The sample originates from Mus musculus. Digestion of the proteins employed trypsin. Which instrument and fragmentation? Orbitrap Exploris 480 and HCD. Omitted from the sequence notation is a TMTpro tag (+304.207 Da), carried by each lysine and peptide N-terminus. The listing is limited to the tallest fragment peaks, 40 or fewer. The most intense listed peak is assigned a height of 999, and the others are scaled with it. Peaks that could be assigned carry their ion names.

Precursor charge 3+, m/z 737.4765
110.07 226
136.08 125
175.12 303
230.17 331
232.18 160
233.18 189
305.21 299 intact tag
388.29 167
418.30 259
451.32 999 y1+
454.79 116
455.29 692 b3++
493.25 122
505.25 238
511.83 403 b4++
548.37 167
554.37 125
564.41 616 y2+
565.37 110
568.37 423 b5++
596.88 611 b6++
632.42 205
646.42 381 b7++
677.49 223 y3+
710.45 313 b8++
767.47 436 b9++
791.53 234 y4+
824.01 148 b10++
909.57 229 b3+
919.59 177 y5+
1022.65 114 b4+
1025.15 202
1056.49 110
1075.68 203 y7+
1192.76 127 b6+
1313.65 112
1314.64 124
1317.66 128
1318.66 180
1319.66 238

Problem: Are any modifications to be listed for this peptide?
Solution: Modifications to report: none.

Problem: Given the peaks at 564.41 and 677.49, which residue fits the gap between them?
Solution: The gap is 113.08, which matches leucine or isoleucine (L/I), residue mass 113.08.

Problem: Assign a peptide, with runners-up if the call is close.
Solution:
1. GKDLIGVQNLLK - high